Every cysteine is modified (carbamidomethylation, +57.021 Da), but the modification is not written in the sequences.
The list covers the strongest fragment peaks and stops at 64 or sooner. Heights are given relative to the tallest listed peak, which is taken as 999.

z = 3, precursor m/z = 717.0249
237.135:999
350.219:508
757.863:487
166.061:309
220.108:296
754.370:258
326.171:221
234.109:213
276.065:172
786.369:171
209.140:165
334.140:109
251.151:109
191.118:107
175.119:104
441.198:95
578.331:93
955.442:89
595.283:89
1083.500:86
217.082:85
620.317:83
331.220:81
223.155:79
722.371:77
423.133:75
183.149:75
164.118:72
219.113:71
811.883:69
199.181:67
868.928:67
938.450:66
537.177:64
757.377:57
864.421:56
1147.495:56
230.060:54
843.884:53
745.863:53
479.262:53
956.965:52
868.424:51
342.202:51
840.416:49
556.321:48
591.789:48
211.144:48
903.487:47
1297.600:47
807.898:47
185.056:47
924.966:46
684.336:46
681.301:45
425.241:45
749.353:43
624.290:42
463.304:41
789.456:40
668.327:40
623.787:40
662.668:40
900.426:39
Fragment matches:
237.135: b2
350.219: b3
754.370: y13-CH4SO++
326.171: IDP internal
786.369: y13++
209.140: a2
175.119: y1
441.198: DPLD internal
578.331: b5
955.442: y8-CH4SO
1083.500: y9-CH4SO
620.317: y5
811.883: y14-CH4SO++
868.928: y15-CH4SO++ isotope
757.377: y6
1147.495: y9
843.884: y14++
479.262: HLID internal
956.965: y16++
868.424: y15-CH4SO++
342.202: LID internal
840.416: y7-CH4SO
556.321: y5-CH4SO
591.789: y10-CH4SO++
903.487: b8
1297.600: y11-CH4SO
924.966: y16-CH4SO++
681.301: y11++
425.241: PLDV internal
624.290: y10++ isotope
463.304: b4
668.327: PLDVQD internal
623.787: y10++
900.426: y15++
Proposed peptides:
1) VHLIDPLDVQDM[Oxidation]HNLM[Oxidation]AR | 0.99
Mods: oxidation on M12 and oxidation on M16
Chemical formula: C91H149N27O29S2
Calculated monoisotopic mass: 2148.0456 Da
Precursor mass error: +3.4 ppm
Backbone bonds with an ion: 10 of 17
Protein match: UDP-N-acetylglucosamine 2-epimerase (non-hydrolyzing) (Cthe_2601, A3DIM2)
Position in protein: 262-279
Species: Acetivibrio thermocellus
Residues the ladder does not order: V1-H2, P6-L7, Q10-M12, N14-A17

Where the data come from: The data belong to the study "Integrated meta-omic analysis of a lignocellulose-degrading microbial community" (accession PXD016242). enzyme=trypsin. MS/MS on Q Exactive, fragmentation by HCD.